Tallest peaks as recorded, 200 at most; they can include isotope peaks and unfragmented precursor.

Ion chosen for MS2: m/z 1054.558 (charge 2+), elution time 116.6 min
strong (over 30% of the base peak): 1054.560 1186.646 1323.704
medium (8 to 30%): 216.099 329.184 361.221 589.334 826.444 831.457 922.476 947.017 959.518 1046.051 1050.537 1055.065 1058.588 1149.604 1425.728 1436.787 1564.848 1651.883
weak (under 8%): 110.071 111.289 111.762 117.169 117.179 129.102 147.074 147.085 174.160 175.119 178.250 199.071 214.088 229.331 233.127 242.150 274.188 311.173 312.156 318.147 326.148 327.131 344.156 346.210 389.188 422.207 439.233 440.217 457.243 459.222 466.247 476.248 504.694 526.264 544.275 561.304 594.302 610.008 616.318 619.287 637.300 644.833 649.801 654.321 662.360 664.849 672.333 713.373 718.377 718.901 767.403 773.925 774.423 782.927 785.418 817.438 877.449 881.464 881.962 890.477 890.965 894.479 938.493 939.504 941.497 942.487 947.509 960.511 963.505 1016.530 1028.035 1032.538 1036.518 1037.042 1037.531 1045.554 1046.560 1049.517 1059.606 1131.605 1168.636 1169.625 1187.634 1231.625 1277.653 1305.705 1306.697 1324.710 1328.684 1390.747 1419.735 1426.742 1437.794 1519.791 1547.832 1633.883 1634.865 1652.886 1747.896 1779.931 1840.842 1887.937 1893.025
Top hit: SQLQSQLHQVQLELDSVR
Assignment confidence: 0.99
Close rivals: none found
Mods: none
Chemical formula: C89H150N28O31
Share of listed intensity explained: 83%
Cleavages seen: 16 of 17
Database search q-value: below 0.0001
Protein: Paramyosin (unc-15, P10567)
Organism: Caenorhabditis elegans
Precursor neutral mass: 2107.101 Da
Fragment assignments:
| m/z | ion |
|---|---|
| 110.071 | imm H |
| 175.119 | y_1 |
| 199.071 | b_2-NH3 |
| 216.099 | b_2 |
| 242.150 | internal QL |
| 274.188 | y_2 |
| 311.173 | b_3-H2O |
| 312.156 | b_3-NH3 |
| 326.148 | internal QSQ-H2O |
| 329.184 | b_3 |
| 344.156 | internal QSQ |
| 361.221 | y_3 |
| 439.233 | b_4-H2O |
| 440.217 | b_4-NH3 |
| 457.243 | b_4 |
| 459.222 | y_4-NH3 |
| 476.248 | y_4 |
| 526.264 | b_5-H2O |
| 544.275 | b_5 |
| 589.334 | y_5 |
| 654.321 | b_6-H2O |
| 662.360 | y_11++ |
| 672.333 | b_6 |
| 718.377 | y_6 |
| 718.901 | y_12++ |
| 767.403 | b_7-H2O |
| 773.925 | y_13-H2O++ |
| 774.423 | y_13-H2O++ M+1 |
| 782.927 | y_13++ |
| 785.418 | b_7 |
| 817.438 | y_14-H2O++ |
| 826.444 | y_14++ |
| 831.457 | y_7 |
| 881.464 | y_15-H2O++ |
| 881.962 | y_15-H2O++ M+1 |
| 890.477 | y_15++ |
| 894.479 | a_8 |
| 922.476 | b_8 |
| 942.487 | y_8-NH3 |
| 947.017 | y_16++ |
| 959.518 | y_8 |
| 1045.554 | precursor-H2O++ |
| 1046.051 | precursor-NH3++ |
| 1046.560 | precursor-NH3++ M+1 |
| 1050.537 | b_9 |
| 1054.560 | precursor++ |
| 1055.065 | precursor++ M+1 |
| 1058.588 | y_9 |
| 1149.604 | b_10 |
| 1168.636 | y_10-H2O |
| 1169.625 | y_10-NH3 |
| 1186.646 | y_10 |
| 1277.653 | b_11 |
| 1305.705 | y_11-H2O |
| 1306.697 | y_11-H2O M+1 |
| 1323.704 | y_11 |
| 1324.710 | y_11 M+1 |
| 1390.747 | b_12 |
| 1436.787 | y_12 |
| 1437.794 | y_12 M+1 |
| 1519.791 | b_13 |
| 1547.832 | y_13-NH3 |
| 1564.848 | y_13 |
| 1633.883 | y_14-H2O |
| 1634.865 | y_14-NH3 |
| 1651.883 | y_14 |
| 1652.886 | y_14 M+1 |
| 1747.896 | b_15 |
| 1779.931 | y_15 |
| 1893.025 | y_16 |

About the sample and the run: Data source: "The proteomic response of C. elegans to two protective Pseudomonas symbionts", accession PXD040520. The biological material was derived from Caenorhabditis elegans. The sample: material: whole body; genotype: wild type; treatment: Escherichia coli OP50 (control); time: 12 h post L4 (young adult); medium: peptone-free medium plates. Protein digestion was performed with trypsin. MS2 spectra: HCD, acquired on Orbitrap Fusion Lumos.